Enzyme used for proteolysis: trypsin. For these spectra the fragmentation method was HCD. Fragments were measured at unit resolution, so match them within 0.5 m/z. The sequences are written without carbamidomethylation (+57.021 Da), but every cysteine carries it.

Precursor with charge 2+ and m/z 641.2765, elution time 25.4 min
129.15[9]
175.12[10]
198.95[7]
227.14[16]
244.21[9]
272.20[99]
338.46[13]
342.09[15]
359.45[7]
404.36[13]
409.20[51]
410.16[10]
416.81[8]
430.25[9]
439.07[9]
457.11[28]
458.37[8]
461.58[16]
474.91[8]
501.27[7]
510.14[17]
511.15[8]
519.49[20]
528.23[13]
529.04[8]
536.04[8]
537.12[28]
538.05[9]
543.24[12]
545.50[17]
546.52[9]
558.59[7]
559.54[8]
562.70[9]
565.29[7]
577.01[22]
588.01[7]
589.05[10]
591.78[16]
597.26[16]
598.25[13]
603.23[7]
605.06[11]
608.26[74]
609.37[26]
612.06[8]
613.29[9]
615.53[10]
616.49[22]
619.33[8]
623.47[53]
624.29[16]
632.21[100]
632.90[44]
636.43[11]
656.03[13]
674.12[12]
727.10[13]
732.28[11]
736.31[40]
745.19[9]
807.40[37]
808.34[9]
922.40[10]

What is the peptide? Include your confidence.
EDDDAQAQHPR (confident)

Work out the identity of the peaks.
y1: 175.12
y2: 272.20
b3-18: 342.09
y7^2: 404.36
y3: 409.20
y3 M+1: 410.16
b4-18: 457.11
y4: 537.12
y4 M+1: 538.05
y5: 608.26
y5 M+1: 609.37
p-18^2: 632.21
b6: 674.12
y6: 736.31
b7: 745.19
y7: 807.40
y7 M+1: 808.34
y8: 922.40

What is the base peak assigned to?
Ion: p-18^2. m/z: 632.21. Corresponds to the whole peptide after loss of water.

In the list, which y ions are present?
y1, y2, y3, y4, y5, y6, y7 and y8.

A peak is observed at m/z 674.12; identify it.
m/z 674.12 is labelled b6, which refers to the first 6 residues (EDDDAQ), charge 1+.